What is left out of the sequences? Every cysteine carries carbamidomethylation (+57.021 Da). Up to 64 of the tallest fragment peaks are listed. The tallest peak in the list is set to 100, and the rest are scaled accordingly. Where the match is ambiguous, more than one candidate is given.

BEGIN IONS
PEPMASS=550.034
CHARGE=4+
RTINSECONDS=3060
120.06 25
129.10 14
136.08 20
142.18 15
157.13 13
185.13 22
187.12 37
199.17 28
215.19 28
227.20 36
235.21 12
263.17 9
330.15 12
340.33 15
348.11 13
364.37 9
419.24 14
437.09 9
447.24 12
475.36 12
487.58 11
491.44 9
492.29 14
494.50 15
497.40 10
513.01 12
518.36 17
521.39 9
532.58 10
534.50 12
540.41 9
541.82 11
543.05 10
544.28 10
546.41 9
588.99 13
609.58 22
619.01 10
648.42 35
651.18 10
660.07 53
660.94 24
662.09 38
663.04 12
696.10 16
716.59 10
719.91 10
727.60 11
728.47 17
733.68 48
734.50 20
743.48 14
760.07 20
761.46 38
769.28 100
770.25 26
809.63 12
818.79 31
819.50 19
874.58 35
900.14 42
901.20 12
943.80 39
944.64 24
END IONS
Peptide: ITPSYVAFTDDDRKIGEAAK, probability 99%
Mods: none; Calculated mass: 2196.1063 Da; Share of listed intensity explained: 42%; Bonds covered: 11 of 19; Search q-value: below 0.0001; Neutral mass: 2196.107 Da
Assignments: y5 = 475.36, y7 +KI = 716.59, y9++ +DR = 494.50, y11++ +DD = 609.58, y12++ +T = 660.07, y13++ +F = 733.68, y14++ +A = 769.28, y15++ +V = 818.79, y16++ +Y = 900.14, y17++ +S = 943.80, y18+++ +P = 662.09, b2 +IT = 215.19, y1-H2O = 129.10, a2 = 187.12, Imm-F = 120.06, Imm-Y = 136.08

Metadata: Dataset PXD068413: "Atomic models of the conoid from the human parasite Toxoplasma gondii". Sample organism: Toxoplasma gondii. Enzyme: trypsin. Data were collected on Orbitrap Eclipse. Fragment tolerance: 0.5 m/z.